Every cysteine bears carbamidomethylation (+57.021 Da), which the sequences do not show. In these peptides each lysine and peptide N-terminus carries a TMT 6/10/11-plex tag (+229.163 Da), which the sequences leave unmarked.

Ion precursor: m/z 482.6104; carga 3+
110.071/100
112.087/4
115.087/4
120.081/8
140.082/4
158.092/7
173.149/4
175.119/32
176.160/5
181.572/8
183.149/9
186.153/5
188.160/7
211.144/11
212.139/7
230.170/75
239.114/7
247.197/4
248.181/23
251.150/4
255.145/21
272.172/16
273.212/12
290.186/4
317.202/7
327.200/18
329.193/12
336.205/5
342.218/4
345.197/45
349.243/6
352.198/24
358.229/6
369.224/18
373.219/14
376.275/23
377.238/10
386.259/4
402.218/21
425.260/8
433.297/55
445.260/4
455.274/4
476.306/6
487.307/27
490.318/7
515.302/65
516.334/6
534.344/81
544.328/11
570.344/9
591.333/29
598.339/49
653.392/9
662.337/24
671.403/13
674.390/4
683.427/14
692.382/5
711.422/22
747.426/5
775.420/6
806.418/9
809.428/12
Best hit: N[+0.9840]GLM[+15.9949]LHTGK [0.99]
Elemental formula: C57[13C]8H110N14[15N]2O18S
Mass error: -1.4 ppm
Matched intensity: 64%
Bonds covered: 8 of 8
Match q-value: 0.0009
Ions assigned: [(110.071, "imm H"), (230.170, "intact tag"), (239.114, "int HT"), (251.150, "int LH"), (317.202, "a1"), (327.200, "y4-H2O++"), (336.205, "y4++"), (345.197, "b1"), (352.198, "int LHT"), (376.275, "y1"), (402.218, "b2"), (433.297, "y2"), (487.307, "a3"), (515.302, "b3"), (516.334, "y3-H2O"), (534.344, "y3"), (598.339, "b4-CH4SO"), (653.392, "y4-H2O"), (662.337, "b4"), (671.403, "y4"), (711.422, "b5-CH4SO"), (747.426, "a5"), (775.420, "b5")]

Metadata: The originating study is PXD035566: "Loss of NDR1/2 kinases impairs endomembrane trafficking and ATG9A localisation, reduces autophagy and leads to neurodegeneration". organism=Mus musculus. Sample details: strain: C57BL/6J background; material: hippocampus; time: postnatal day 20; extract: total proteome (phospho-enrichment flow-through), high-pH reversed-phase fraction; tmt mix: 5 control and 5 Ndr1/2 double knockout hippocampi; fraction: high-pH fraction 4. Enzyme used for proteolysis: trypsin. Acquired on Orbitrap Eclipse with HCD.